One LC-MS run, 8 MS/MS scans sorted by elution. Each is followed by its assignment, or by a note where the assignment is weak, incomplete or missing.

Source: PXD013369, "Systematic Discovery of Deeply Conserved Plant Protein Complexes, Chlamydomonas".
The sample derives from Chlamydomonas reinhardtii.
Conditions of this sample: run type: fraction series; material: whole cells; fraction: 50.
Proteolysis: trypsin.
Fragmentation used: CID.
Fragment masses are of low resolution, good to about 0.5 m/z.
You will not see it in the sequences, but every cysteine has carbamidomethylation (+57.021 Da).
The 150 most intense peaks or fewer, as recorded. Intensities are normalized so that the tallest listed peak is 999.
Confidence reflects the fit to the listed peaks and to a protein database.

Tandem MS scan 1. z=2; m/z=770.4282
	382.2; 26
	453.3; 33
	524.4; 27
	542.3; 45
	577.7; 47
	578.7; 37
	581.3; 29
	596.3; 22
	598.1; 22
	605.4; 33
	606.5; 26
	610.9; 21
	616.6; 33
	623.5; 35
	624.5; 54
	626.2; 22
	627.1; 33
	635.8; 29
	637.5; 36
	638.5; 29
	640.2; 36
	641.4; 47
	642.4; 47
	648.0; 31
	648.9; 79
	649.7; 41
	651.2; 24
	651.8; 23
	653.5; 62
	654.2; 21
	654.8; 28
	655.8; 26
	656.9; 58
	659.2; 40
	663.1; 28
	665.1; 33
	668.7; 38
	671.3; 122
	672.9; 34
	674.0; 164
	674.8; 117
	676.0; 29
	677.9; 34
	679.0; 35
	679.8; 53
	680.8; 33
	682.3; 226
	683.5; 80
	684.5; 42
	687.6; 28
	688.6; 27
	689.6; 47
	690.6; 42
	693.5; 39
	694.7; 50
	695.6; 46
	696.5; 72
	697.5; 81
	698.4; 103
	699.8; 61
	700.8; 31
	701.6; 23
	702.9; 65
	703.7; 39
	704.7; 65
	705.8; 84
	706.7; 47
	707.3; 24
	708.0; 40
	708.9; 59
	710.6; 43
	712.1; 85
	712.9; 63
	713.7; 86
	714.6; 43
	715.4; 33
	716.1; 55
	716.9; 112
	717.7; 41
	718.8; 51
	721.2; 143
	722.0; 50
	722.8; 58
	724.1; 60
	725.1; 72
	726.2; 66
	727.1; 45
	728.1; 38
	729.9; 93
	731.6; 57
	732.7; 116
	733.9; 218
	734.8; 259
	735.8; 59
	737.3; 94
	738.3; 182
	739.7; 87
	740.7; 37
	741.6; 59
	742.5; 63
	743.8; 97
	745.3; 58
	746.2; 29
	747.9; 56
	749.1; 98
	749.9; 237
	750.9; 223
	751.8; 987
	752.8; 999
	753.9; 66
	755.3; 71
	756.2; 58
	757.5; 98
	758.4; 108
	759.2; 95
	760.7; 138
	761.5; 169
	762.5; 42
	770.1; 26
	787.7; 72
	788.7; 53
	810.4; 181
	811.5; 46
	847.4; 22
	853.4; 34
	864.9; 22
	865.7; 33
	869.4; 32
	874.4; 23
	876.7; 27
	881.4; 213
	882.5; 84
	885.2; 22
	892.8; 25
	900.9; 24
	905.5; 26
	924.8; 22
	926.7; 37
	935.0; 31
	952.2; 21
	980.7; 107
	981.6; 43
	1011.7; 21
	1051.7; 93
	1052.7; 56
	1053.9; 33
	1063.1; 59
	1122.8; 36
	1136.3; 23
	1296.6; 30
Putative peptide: ATASSAAVAKPAAAAGPK
Confidence: fairly confident, 85%
Not ruled out: something else [doubtful, 15%]
Modified residues: none
Matched intensity: 13%
Neutral mass: 1538.842 Da
Order taken from the database: A1-A6, P11-P17
Ion assignments:
* 682.3 = y8
* 881.4 = y10
* 810.4 = y9
* 761.5 = parent-H2O 2+
* 980.7 = y11
* 1051.7 = y12
* 882.5 = y10 isotope
* 697.5 = b17 2+
* 683.5 = y8 isotope
* 1052.7 = y12 isotope
* 641.4 = b8-H2O
* 811.5 = y9 isotope
* 981.6 = y11 isotope

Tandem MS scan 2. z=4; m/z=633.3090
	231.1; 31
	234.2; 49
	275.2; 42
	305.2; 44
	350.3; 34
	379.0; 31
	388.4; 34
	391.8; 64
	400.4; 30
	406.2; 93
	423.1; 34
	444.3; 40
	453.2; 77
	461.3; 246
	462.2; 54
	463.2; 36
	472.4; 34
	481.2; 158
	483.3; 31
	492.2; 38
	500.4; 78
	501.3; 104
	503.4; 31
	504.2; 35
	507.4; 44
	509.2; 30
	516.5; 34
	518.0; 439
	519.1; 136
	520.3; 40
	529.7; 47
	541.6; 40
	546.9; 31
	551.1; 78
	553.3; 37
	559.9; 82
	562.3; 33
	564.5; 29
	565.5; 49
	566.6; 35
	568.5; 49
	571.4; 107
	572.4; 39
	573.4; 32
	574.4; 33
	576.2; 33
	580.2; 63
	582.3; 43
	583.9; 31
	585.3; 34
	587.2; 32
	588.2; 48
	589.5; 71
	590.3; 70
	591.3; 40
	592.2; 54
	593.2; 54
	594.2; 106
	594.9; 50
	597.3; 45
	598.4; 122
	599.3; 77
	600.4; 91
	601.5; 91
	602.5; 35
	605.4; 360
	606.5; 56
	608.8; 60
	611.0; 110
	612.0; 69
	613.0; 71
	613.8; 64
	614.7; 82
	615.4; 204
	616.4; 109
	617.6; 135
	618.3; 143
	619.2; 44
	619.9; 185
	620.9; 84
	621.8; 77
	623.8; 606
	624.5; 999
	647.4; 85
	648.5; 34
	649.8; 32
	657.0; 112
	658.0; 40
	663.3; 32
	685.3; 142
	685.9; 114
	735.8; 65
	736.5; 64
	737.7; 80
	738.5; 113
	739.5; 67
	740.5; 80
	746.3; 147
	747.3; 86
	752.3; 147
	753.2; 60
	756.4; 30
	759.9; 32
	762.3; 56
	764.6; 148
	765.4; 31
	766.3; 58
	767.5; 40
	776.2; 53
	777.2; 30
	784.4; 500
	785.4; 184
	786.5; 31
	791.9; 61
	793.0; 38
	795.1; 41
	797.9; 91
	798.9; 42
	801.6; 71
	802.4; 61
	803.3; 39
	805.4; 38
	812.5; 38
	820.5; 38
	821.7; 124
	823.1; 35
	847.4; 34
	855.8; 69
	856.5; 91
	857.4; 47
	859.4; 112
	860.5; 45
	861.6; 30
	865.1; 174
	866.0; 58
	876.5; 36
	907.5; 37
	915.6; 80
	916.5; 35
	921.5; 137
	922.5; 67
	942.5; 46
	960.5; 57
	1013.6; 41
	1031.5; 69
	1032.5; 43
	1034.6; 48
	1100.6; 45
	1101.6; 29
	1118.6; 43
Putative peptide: HHADHTTSNGTGPSPAALLAECRK as its M+2 isotope
Confidence: confident, 98%
Modified residues: only the fixed ones
Matched intensity: 21%
Neutral mass: 2529.207 Da (M+2 peak)
Order taken from the database: A3-D4, G10-T11, P13-P15, A17-L19, E21-K24
Ion assignments:
* 784.4 = b16 2+
* 461.3 = b4
* 865.1 = y17 2+
* 764.6 = y15 2+
* 752.3 = y22 3+
* 685.3 = y13 2+
* 821.7 = y16 2+
* 598.4 = b5
* 859.4 = a8
* 657.0 = y12 2+
* 611.0 = y18 3+
* 501.3 = b9 2+
* 797.9 = y23 3+
* 740.5 = b15-H2O 2+
* 915.6 = y18 2+
* 1031.5 = y9
* 462.2 = b4 isotope
* 592.2 = y4
* 1032.5 = y9 isotope
* 275.2 = b2
* 663.3 = y5

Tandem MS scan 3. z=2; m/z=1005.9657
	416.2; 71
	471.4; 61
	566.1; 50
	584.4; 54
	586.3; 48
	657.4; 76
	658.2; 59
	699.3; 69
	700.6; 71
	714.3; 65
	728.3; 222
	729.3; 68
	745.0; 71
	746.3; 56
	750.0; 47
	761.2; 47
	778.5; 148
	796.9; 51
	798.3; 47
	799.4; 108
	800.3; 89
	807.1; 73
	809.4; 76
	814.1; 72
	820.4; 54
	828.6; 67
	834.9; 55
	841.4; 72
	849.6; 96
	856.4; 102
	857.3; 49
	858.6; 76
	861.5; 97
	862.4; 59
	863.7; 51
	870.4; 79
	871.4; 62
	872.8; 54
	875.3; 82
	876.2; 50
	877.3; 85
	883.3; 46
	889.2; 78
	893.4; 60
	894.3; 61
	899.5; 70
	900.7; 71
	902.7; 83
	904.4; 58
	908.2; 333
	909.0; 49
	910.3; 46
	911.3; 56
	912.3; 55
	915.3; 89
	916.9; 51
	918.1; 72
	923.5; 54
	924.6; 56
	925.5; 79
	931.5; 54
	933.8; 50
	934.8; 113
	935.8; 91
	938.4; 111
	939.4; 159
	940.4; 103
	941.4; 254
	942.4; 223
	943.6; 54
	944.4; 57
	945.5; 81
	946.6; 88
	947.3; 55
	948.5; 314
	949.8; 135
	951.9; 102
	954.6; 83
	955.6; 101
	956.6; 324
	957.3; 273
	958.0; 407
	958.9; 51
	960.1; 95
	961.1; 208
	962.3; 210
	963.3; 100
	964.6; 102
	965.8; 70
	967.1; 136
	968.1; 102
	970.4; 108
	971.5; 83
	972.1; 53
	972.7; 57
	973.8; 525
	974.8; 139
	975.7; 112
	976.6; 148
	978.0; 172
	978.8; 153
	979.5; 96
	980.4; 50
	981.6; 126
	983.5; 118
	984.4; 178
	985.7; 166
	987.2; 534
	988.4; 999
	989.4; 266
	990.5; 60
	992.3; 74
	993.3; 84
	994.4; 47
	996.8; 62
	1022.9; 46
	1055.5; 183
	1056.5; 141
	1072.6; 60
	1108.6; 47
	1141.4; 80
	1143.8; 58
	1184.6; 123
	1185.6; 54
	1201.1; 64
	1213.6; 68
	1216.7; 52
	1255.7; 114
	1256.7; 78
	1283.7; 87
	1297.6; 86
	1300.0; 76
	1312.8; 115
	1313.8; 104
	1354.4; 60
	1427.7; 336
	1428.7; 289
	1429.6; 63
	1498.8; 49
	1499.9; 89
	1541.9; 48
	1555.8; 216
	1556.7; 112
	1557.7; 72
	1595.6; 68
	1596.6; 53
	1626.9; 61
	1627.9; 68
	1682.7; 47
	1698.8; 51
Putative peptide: GGGAAAAGAN(deam)GAEGGAAAAADAAGPR
Confidence: confident, 98%
Modified residues: deamidation on N10
Matched intensity: 25%
Neutral mass: 2009.917 Da
Order taken from the database: G1-A5, G24-R26
Ion assignments:
* 1427.7 = y17
* 956.6 = b13
* 1428.7 = y17 isotope
* 941.4 = y11
* 728.3 = y8
* 1555.8 = y19
* 1055.5 = y13
* 939.4 = b13-NH3
* 778.5 = y19 2+
* 1056.5 = y13 isotope
* 1184.6 = y14
* 1312.8 = y16
* 1255.7 = y15
* 1556.7 = y19 isotope
* 938.4 = b13-H2O
* 799.4 = y9
* 1313.8 = y16 isotope
* 940.4 = b13-NH3 isotope
* 849.6 = y21 2+
* 1283.7 = b18
* 1141.4 = b16
* 870.4 = y10
* 1256.7 = y15 isotope
* 657.4 = y7
* 809.4 = b12-H2O
* 699.3 = b10
* 729.3 = y8 isotope
* 471.4 = y5
* 1185.6 = y14 isotope
* 923.5 = y11-H2O
* 1498.8 = y18
* 586.3 = y6
* 1682.7 = b23

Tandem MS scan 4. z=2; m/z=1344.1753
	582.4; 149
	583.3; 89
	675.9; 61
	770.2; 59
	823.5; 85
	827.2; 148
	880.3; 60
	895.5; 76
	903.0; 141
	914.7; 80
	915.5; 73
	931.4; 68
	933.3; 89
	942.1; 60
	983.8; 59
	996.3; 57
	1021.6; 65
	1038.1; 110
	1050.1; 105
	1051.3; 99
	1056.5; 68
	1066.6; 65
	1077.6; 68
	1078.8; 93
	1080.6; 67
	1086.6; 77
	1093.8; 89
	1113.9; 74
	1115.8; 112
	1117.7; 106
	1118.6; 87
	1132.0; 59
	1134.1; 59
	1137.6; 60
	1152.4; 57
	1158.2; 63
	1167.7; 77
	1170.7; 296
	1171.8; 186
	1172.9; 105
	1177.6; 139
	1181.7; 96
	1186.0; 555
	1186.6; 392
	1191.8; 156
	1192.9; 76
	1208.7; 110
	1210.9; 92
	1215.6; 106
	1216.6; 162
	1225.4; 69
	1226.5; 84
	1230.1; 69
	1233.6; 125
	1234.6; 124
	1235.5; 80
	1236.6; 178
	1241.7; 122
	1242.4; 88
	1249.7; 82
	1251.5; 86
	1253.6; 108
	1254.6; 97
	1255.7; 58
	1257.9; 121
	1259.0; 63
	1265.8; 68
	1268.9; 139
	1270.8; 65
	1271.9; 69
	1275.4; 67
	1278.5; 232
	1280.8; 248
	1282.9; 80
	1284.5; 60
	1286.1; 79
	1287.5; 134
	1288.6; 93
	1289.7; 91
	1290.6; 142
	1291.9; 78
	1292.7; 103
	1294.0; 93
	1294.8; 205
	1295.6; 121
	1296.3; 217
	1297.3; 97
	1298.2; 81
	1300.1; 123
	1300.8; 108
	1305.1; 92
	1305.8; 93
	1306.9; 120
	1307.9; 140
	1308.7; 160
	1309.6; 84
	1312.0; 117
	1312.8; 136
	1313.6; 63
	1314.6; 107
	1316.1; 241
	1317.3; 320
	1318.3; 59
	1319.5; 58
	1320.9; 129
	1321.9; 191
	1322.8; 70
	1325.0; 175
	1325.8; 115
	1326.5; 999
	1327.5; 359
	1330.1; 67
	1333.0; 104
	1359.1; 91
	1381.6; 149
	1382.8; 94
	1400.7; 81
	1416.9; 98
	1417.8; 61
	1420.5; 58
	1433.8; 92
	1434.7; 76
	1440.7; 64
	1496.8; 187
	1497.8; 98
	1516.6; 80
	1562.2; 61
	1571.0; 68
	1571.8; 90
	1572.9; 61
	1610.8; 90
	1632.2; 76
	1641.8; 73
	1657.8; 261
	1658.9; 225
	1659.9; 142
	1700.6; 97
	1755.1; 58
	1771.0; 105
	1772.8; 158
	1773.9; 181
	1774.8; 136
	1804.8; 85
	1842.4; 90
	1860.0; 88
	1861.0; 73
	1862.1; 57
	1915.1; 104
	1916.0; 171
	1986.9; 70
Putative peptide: TSQPTVASGSISHQDLYSGSTPLPAGK as its M+1 isotope
Confidence: confident, 99%
Modified residues: none
Matched intensity: 19%
Neutral mass: 2686.336 Da (M+1 peak)
Order taken from the database: T1-S2, P4-T5, V6-S8, G9-S10, G19-T21, P22-K27
Ion assignments:
* 1186.0 = y24 2+
* 1657.8 = y16
* 1658.9 = y16 isotope
* 1496.8 = b15
* 1773.9 = b17 isotope
* 1236.6 = b13-NH3
* 1772.8 = b17
* 582.4 = y6
* 1381.6 = b14
* 1253.6 = b13
* 1771.0 = y17
* 1915.1 = y19
* 1497.8 = b15 isotope
* 1254.6 = b13 isotope
* 1305.8 = y13
* 1433.8 = y14
* 1860.0 = b18
* 1249.7 = y25 2+
* 914.7 = y10
* 1086.6 = y22 2+
* 1434.7 = y14 isotope
* 1861.0 = b18 isotope
* 1986.9 = b20-NH3
* 1077.6 = y11
* 1571.0 = y15

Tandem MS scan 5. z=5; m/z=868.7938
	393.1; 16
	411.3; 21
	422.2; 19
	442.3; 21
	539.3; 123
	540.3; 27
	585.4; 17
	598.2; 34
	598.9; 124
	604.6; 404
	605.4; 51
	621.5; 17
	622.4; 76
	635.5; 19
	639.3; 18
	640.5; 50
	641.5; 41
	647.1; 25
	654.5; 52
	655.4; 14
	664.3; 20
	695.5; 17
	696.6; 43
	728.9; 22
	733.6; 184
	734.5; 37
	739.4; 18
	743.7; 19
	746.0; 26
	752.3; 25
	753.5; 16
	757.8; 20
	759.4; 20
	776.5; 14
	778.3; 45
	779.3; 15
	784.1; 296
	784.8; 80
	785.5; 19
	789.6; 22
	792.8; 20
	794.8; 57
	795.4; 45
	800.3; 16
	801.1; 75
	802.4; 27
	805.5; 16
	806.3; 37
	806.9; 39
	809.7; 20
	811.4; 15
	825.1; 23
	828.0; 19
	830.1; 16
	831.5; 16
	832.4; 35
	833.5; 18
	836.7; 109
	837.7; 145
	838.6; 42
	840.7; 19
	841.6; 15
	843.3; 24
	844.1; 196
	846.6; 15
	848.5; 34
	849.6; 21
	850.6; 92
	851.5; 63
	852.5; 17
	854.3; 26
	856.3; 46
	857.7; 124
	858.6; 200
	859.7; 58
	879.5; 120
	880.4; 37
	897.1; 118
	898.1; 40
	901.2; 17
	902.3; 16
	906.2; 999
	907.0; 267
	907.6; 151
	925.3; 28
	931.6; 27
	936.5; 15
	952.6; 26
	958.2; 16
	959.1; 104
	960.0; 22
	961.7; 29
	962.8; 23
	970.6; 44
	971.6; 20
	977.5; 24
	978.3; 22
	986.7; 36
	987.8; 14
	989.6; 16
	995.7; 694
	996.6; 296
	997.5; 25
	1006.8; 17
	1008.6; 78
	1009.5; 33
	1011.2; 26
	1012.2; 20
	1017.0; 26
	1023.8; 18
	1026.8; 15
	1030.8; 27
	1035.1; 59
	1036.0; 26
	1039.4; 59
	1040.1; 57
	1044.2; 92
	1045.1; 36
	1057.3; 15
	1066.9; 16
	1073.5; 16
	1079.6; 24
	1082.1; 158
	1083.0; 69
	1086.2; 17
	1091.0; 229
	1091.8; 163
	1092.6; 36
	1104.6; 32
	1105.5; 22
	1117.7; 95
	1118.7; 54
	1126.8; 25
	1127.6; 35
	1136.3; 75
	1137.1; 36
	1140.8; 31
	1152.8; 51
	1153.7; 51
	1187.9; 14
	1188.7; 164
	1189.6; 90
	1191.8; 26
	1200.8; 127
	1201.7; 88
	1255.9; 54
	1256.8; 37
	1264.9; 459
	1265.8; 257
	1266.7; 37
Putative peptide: LALVDHPDQDPASYSHDQPPSEQPFTGTPEEMRTEMER as its M+2 isotope
Confidence: leaning, 75%
Not ruled out: LALVDHPDQDPASYSHDQPPSEQ(deam)PFTGTPEEMRTEMER as its M+1 isotope [doubtful, 5%]; something else [doubtful, 20%]
A deamidated peptide is hard to tell from a heavier isotope of the unmodified one.
Neutral mass: 4338.933 Da (M+2 peak)
Ion assignments, assuming the first:
* 906.2 = y15 2+
* 995.7 = b18 2+
* 1264.9 = b23 2+
* 784.1 = y13 2+ or y20 3+
* 733.6 = y12 2+
* 1200.8 = b22 2+
* 857.7 = y14 2+
* 1044.2 = b19 2+
* 1104.6 = b10
* 1105.5 = b10 isotope

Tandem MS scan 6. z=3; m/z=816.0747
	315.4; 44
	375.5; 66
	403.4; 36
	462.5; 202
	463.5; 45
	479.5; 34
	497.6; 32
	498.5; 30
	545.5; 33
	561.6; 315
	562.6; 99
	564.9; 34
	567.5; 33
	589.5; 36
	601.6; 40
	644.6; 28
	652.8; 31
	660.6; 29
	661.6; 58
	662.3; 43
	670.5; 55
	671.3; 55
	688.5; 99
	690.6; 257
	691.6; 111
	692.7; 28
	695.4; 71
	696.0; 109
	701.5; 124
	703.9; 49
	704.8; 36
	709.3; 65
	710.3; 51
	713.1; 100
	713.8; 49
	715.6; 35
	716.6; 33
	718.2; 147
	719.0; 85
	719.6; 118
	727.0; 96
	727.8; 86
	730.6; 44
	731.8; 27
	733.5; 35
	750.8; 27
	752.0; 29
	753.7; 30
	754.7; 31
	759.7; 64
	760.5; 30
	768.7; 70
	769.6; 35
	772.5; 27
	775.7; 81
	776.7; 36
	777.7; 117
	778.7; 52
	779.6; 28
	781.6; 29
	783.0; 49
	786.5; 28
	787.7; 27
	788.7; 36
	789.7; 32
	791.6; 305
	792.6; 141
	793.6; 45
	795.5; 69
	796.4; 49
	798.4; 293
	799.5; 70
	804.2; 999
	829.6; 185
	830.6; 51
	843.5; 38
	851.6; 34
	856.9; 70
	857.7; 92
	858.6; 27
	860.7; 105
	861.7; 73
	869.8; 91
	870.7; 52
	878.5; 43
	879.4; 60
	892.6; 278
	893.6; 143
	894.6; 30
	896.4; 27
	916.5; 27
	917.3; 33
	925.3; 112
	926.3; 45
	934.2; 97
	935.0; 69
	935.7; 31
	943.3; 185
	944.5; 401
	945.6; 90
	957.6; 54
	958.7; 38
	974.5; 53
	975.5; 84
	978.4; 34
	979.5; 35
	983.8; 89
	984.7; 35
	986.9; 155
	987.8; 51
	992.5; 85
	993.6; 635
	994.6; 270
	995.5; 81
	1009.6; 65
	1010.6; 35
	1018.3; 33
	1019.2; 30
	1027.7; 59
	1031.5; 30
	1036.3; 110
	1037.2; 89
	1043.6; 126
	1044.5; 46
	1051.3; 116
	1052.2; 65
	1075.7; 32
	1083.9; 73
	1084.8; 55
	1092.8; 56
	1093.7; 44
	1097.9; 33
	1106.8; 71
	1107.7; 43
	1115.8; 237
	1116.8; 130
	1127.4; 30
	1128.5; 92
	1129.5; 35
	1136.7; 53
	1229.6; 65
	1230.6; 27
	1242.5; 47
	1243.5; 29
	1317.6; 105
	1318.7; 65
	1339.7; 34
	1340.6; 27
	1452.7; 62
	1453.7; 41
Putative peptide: TNEESTAYIKDSITTTEVSISR as its M+1 isotope
Confidence: confident, 99%
Modified residues: none
Matched intensity: 39%
Neutral mass: 2445.202 Da (M+1 peak)
Order taken from the database: T1-N2, S5-A7, K10-S12, I20-R22
Ion assignments:
* 993.6 = y9
* 561.6 = y5
* 791.6 = y7
* 892.6 = y8
* 994.6 = y9 isotope
* 690.6 = y6
* 1115.8 = y20 2+
* 462.5 = y4
* 943.3 = y17 2+ or b17 2+
* 986.9 = y18 2+
* 718.2 = b13-H2O 2+
* 893.6 = y8 isotope
* 792.6 = y7 isotope
* 701.5 = y19 3+
* 777.7 = b14 2+
* 1051.3 = y19 2+
* 691.6 = y6 isotope
* 1036.3 = b19 2+
* 562.6 = y5 isotope
* 934.2 = b17-H2O 2+ or y17-H2O 2+
* 727.0 = b13 2+
* 869.8 = b16-H2O 2+
* 983.8 = b18-H2O 2+
* 992.5 = b18 2+ or b9-NH3
* 775.7 = y14 2+
* 1106.8 = y10
* 375.5 = y3
* 1009.6 = b9
* 463.5 = y4 isotope
* 1107.7 = y10 isotope
* 733.5 = b7
* 1010.6 = b9 isotope

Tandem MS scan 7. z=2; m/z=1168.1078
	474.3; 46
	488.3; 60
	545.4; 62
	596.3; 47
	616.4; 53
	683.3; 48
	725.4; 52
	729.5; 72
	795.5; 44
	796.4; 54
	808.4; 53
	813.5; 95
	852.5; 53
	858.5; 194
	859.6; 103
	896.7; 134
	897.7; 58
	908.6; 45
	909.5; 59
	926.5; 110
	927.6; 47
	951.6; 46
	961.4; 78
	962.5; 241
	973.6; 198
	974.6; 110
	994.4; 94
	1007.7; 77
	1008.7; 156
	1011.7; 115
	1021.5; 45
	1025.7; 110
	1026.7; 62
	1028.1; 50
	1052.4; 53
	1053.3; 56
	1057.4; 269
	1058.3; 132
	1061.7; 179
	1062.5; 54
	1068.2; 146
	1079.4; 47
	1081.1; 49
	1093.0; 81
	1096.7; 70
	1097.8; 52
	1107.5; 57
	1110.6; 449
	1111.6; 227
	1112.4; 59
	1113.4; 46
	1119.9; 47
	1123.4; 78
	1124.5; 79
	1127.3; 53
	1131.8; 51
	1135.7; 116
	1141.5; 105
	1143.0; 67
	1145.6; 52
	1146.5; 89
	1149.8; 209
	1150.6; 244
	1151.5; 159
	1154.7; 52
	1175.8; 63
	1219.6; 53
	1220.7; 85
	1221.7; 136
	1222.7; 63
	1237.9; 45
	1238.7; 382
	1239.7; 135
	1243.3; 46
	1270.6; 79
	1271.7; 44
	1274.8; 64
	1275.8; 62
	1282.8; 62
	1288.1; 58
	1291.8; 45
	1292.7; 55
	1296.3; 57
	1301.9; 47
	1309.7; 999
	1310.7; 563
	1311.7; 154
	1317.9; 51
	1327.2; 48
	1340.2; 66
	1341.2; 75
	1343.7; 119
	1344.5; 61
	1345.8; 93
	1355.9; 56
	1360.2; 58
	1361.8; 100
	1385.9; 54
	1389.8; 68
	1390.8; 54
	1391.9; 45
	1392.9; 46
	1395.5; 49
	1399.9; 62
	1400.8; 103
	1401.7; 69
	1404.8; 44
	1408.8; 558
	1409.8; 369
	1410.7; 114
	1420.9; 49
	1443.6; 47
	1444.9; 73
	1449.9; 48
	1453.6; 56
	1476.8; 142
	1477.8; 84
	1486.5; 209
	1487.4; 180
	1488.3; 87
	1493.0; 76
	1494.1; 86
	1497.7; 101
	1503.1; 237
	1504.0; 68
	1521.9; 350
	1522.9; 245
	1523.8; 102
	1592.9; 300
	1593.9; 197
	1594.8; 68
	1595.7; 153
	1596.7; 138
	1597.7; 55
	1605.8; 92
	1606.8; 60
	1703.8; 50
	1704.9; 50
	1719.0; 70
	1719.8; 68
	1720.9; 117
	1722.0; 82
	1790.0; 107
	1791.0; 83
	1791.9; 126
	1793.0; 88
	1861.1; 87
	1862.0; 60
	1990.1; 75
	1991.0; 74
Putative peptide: AQLTEAQALVAQHDELAAELGR as its M+1 isotope
Confidence: confident, 99%
Modified residues: none
Matched intensity: 54%
Neutral mass: 2334.201 Da (M+1 peak)
Order taken from the database: A1-Q2, T4-E5, L20-R22
Ion assignments:
* 1309.7 = y12
* 1310.7 = y12 isotope
* 1408.8 = y13
* 1110.6 = y10
* 1238.7 = y11
* 1409.8 = y13 isotope
* 1521.9 = y14
* 1592.9 = y15
* 1522.9 = y14 isotope
* 1111.6 = y10 isotope
* 973.6 = y9
* 1593.9 = y15 isotope
* 858.5 = y8
* 1008.7 = b10-NH3
* 1068.2 = y20 2+
* 1476.8 = b14
* 1239.7 = y11 isotope
* 896.7 = y17 2+
* 1791.9 = y17
* 1343.7 = b13-H2O
* 1720.9 = y16
* 1011.7 = y19 2+
* 1025.7 = b10
* 926.5 = b9
* 974.6 = y9 isotope
* 1790.0 = b17
* 859.6 = y8 isotope
* 1361.8 = b13
* 813.5 = b8
* 1605.8 = b15
* 1793.0 = y17 isotope
* 1861.1 = b18
* 1477.8 = b14 isotope
* 1791.0 = b17 isotope
* 1722.0 = y16 isotope
* 1007.7 = b10-H2O
* 1990.1 = b19
* 1991.0 = b19 isotope
* 729.5 = y7
* 1096.7 = b11
* 1719.0 = b16
* 1719.8 = b16 isotope
* 545.4 = y5
* 1026.7 = b10 isotope
* 1862.0 = b18 isotope
* 1606.8 = b15 isotope
* 909.5 = b9-NH3
* 1292.7 = y12-NH3
* 796.4 = b8-NH3
* 616.4 = y6
* 725.4 = b7-NH3
* 1097.8 = b11 isotope
* 927.6 = b9 isotope
* 596.3 = b6-H2O
* 474.3 = y4
* 1291.8 = y12-H2O
* 908.6 = b9-H2O
* 795.5 = b8-H2O

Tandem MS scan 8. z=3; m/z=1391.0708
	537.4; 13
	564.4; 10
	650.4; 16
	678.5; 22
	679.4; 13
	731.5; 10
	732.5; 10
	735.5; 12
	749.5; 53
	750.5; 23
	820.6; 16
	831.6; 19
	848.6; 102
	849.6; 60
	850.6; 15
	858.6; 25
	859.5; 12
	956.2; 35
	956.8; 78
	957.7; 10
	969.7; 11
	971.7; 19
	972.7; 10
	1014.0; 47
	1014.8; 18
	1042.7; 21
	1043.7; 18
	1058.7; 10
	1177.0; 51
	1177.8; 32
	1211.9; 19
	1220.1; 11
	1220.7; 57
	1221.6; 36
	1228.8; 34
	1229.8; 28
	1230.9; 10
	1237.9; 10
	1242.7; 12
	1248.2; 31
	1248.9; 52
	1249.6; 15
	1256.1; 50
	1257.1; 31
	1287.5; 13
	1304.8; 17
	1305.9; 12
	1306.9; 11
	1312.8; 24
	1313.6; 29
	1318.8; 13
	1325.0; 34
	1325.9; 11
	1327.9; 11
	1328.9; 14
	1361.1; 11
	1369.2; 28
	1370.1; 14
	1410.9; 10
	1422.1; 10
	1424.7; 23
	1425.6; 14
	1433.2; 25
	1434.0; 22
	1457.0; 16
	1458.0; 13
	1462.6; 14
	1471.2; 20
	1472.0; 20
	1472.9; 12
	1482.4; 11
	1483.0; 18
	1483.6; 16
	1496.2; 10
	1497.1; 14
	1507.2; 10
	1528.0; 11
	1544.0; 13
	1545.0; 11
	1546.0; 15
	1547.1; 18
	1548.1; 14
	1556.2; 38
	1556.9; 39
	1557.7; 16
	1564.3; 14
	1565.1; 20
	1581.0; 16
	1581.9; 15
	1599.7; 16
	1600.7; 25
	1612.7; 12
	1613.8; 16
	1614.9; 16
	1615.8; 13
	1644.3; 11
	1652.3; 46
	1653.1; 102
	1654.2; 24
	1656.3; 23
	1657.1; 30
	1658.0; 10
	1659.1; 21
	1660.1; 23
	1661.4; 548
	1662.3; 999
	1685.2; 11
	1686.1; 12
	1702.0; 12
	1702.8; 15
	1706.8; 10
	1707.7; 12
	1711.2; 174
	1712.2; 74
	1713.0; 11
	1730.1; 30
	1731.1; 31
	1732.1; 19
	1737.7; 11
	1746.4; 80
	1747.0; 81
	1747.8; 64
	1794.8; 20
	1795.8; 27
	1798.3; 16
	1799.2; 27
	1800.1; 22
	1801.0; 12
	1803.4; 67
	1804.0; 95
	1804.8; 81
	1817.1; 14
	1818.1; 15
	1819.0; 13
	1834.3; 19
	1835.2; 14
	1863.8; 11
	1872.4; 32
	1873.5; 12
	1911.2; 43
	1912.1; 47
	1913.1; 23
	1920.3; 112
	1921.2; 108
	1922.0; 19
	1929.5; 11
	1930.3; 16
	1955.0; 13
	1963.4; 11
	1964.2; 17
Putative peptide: VVIDHNAVPIFVQLLASPNDDVREQ(deam)AVWALGNIAGDSPK as its M+2 isotope
Confidence: leaning, 75%
Not ruled out: VVIDHNAVPIFVQLLASPN(deam)DDVREQAVWALGNIAGDSPK as its M+2 isotope [doubtful, 10%]
Neutral mass: 4170.191 Da (M+2 peak)
Ion assignments, assuming the first:
* 1661.4 = y31 2+
* 1711.2 = y32 2+
* 1920.3 = b36 2+
* 848.6 = b8
* 1746.4 = y33 2+
* 956.8 = y18 2+
* 849.6 = b8 isotope
* 1220.7 = y23 2+
* 749.5 = b7
* 1014.0 = y19 2+
* 1228.8 = y12
* 1731.1 = b16 isotope
* 1730.1 = b16
* 1369.2 = y26 2+
* 1229.8 = y12 isotope
* 858.6 = y9
* 1660.1 = b15 isotope
* 750.5 = b7 isotope
* 678.5 = b6
* 1042.7 = y11
* 1659.1 = b15
* 1043.7 = y11 isotope
* 679.4 = b6 isotope
* 859.5 = y9 isotope